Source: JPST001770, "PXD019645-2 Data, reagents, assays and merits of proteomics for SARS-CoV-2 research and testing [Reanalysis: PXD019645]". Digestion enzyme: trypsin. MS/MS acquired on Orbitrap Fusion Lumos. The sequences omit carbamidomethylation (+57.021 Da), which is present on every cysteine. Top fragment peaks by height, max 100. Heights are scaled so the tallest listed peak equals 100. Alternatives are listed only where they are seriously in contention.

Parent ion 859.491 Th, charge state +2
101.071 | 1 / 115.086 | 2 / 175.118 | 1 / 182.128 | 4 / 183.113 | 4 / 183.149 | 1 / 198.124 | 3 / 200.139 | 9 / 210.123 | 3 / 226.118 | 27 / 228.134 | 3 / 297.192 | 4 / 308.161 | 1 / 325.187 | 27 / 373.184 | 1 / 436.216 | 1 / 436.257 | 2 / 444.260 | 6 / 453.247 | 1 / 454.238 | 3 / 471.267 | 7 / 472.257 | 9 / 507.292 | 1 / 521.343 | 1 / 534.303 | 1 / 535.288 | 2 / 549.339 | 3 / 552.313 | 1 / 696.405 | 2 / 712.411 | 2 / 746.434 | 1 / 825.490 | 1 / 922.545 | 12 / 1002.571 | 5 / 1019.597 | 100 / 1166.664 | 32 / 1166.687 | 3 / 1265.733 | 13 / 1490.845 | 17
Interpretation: QVPQVFPPLQIPQAR
Posterior probability: 0.99
Elemental formula: C80H128N22O20; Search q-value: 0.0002
Peak annotations: 101.071 a1 | 175.118 y1 | 198.124 internal-PQ-CO | 200.139 a2 | 210.123 b2-H2O | 226.118 internal-PQ | 228.134 b2 | 297.192 a3 | 308.161 b3-NH3 | 325.187 b3 | 436.216 b4-NH3 | 436.257 internal-PPLQ | 453.247 b4 | 454.238 y4-NH3 | 471.267 y4 | 472.257 internal-PQVF | 534.303 b5-H2O | 535.288 b5-NH3 | 549.339 internal-PPLQI | 552.313 b5 | 712.411 y6 | 825.490 y7 | 922.545 y8 | 1002.571 y9-NH3 | 1019.597 y9 | 1166.664 y10 | 1265.733 y11 | 1490.845 y13